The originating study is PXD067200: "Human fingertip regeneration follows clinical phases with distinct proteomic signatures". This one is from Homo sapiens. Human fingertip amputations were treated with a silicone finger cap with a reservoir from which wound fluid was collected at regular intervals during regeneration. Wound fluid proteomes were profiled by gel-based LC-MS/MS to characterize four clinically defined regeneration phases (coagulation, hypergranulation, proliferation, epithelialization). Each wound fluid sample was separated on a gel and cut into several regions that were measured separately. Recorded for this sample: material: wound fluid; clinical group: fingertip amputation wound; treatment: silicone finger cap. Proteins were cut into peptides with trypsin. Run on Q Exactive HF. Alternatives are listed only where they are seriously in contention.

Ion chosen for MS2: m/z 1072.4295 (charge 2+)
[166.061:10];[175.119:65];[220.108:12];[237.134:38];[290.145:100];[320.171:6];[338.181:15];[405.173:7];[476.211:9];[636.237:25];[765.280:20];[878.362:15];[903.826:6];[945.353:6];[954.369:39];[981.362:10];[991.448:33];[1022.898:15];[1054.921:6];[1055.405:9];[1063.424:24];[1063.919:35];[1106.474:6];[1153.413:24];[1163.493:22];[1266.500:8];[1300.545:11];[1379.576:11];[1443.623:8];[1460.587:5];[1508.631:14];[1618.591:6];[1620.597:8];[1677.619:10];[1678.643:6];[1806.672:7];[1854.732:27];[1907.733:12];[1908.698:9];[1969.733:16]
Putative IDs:
1) VHTE[+57.0215]C[+57.0215]C[+57.0215]HGDLLEC[+57.0215]ADDR (confidence 0.75)
Labelled peaks: y1 (175.119); y2 (290.145); y3 (405.173); y4 (476.211); y5 (636.237); y6 (765.280); y7 (878.362); y8 (991.448); y9 (1106.474); y10 (1163.493); y11 (1300.545); y12 (1460.587); y13 (1620.597); y14 (1806.672); y15 (1907.733); y15^2+ (954.369); y16^2+ (1022.898); b2 (237.134); b3 (338.181); b7 (981.362); b9 (1153.413); b10 (1266.500); b11 (1379.576); b12 (1508.631); b15 (1854.732); b16 (1969.733); y15-18^2+ (945.353); b3-18 (320.171); precursor-18^2+ (1063.424); precursor-17^2+ (1063.919)